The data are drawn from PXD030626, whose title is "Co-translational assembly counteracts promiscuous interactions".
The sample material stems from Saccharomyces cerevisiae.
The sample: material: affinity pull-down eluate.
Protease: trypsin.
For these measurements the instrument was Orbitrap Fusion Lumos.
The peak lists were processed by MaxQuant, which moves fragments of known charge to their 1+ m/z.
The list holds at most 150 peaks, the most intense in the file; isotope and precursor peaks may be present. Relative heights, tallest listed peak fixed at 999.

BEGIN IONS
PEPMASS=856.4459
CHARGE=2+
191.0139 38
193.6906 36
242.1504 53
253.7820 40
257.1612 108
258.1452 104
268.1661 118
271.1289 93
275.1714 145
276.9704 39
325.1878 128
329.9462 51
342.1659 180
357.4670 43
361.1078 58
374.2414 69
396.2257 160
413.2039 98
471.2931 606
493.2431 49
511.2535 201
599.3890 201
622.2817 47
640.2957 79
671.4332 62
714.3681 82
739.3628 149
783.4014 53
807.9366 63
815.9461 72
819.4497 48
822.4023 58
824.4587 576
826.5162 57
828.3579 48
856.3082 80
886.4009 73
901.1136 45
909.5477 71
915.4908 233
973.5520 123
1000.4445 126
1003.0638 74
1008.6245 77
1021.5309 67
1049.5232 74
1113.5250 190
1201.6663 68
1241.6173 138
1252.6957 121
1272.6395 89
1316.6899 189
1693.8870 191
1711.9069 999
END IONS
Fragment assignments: 242.1504 = internal-LQ, 257.1612 = y2-H2O, 258.1452 = y2-NH3, 268.1661 = b3, 275.1714 = y2, 325.1878 = internal-PVQ, 374.2414 = y3, 396.2257 = b4, 471.2931 = y4, 493.2431 = b5-H2O, 511.2535 = b5, 599.3890 = y5, 622.2817 = b6-H2O, 640.2957 = b6, 714.3681 = y12-NH3++, 739.3628 = b7, 783.4014 = b14++, 807.9366 = y14++, 822.4023 = b8-CH4SO, 824.4587 = precursor-CH4SO++, 826.5162 = y7, 886.4009 = b8, 909.5477 = y8-CH4SO, 973.5520 = y8, 1000.4445 = b9, 1008.6245 = y9-CH4SO, 1049.5232 = b10-CH4SO, 1113.5250 = b10, 1201.6663 = y10, 1241.6173 = b11, 1252.6957 = y11-CH4SO, 1316.6899 = y11, 1711.9069 = precursor
Interpretation: PGLQDEVM(ox)NIKPVQK
Reliability: 0.90
Lower-ranked matches: nothing close
Backbone bonds with an ion: 13 of 14; Source protein: Small ribosomal subunit protein uS5 (RPS2, P25443); Position in protein: 74-88; Species: Saccharomyces cerevisiae; Measured neutral mass: 1710.877 Da; Cleavage: one end was not made by the enzyme